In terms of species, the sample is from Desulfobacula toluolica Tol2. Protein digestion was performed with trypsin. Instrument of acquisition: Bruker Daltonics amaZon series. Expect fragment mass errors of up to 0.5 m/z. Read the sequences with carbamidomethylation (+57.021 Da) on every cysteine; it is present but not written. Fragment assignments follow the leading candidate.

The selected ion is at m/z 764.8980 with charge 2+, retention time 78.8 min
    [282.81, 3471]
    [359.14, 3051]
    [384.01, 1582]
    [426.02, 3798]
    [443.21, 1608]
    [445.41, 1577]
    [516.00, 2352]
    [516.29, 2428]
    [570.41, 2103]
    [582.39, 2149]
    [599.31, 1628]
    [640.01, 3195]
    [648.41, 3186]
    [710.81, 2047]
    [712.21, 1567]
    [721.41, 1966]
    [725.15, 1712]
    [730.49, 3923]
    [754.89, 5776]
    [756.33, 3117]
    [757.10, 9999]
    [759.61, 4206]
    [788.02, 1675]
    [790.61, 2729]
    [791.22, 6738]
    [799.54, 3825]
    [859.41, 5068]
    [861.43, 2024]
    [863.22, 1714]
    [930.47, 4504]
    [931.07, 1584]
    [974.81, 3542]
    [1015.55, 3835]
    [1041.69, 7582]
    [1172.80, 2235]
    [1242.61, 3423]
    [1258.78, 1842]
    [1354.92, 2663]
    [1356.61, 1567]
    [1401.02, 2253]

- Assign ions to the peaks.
  359.14: y3 +IAR
730.49: y6 +LEE
859.41: y7 +E
930.47: y8 +A
1242.61: y11 +AQL
1401.02: y13 +SA
799.54: b8
1041.69: b10 +LE
1354.92: b13 +EIA
582.39: b6-NH3
599.31: b6 or y5-H2O
756.33: parent-H2O²⁺

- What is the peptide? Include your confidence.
  KSAAQLAELEEIAR
Probability: 99%

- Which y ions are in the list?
  y3, y6, y7, y8, y11 and y13.

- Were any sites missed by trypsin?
  n = 1; after K1.